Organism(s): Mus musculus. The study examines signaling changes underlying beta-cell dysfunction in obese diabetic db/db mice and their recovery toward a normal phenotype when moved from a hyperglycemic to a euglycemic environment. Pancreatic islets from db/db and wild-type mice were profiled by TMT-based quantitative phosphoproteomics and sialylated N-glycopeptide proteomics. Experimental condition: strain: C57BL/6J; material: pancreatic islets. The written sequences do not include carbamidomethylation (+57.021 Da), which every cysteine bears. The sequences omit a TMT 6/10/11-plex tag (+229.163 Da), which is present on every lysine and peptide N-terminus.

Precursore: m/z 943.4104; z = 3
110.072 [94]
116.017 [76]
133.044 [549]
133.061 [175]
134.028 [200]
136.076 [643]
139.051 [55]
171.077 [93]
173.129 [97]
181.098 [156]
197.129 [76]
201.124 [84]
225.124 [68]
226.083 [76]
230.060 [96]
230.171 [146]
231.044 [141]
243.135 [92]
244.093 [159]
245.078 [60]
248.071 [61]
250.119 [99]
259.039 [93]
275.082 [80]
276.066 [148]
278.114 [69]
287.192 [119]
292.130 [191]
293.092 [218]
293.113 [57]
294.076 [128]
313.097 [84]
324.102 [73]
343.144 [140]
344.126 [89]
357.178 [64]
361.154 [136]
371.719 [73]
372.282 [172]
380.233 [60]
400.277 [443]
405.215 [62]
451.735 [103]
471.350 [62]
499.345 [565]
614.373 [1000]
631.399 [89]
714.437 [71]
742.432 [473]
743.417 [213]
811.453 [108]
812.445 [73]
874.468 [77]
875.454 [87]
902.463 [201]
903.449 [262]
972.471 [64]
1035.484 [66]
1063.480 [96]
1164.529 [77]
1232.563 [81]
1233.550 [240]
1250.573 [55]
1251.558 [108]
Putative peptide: GIVDQ(deam)CCTSICSLYQLEN(deam)YCN
Estimated probability: 0.40
Runners-up: GIVDQCCTSICSLYQ(deam)LEN(deam)YCN, probability 0.35; GIVDQ(deam)CCTSICSLYQ(deam)LENYCN, probability 0.15
Localization is not certain.
Identified fragments, taking the likeliest candidate: 133.044 [imm C(cam)] | 133.061 [y_1] | 136.076 [imm Y] | 173.129 [int(SI-CO)] | 201.124 [int(SI)] | 225.124 [int(LE-H2O)] | 230.060 [int(CS-H2O)] | 230.171 [intact tag] | 243.135 [int(LE)] | 245.078 [int(DQ(deam))] | 248.071 [int(CS)] | 275.082 [y_2-H2O] | 276.066 [y_2-NH3] | 287.192 [b_1] | 292.130 [int(YQ)] | 293.092 [y_2] | 324.102 [int(YC)] | 343.144 [int(SIC-H2O)] | 361.154 [int(SIC)] | 372.282 [a_2] | 400.277 [b_2] | 405.215 [int(LYQ)] | 471.350 [a_3] | 499.345 [b_3] | 614.373 [b_4] | 743.417 [b_5] | 875.454 [a_6] | 903.449 [b_6] | 1035.484 [a_7] | 1063.480 [b_7] | 1164.529 [b_8] | 1233.550 [b_9-H2O] | 1251.558 [b_9]